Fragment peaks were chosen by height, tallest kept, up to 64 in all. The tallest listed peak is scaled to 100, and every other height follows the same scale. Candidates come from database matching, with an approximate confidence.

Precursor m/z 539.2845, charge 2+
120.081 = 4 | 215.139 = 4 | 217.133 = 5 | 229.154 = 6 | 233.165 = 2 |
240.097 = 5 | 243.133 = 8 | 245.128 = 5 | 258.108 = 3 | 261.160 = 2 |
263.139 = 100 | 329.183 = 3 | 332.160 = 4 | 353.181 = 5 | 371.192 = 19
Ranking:
#1 IEQLSPFPF (prob. 0.45)
#2 LEQISPFPF (prob. 0.15)
#3 none of these (prob. 0.40)
I/L variants: identical fragment masses.
Assigned peaks (first sequence): y2+ +PF (263.139), b2+ +IE (243.133), b3+ +Q (371.192), y2-H2O+ (245.128), b3-H2O+ (353.181), a2+ (215.139), internal EQ-H2O (240.097), internal EQ (258.108), internal QLS (329.183), internal SPF (332.160), F immonium (120.081)

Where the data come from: Source species: Homo sapiens. Digestion enzyme: trypsin. The mass spectrometer used for acquisition was Q Exactive.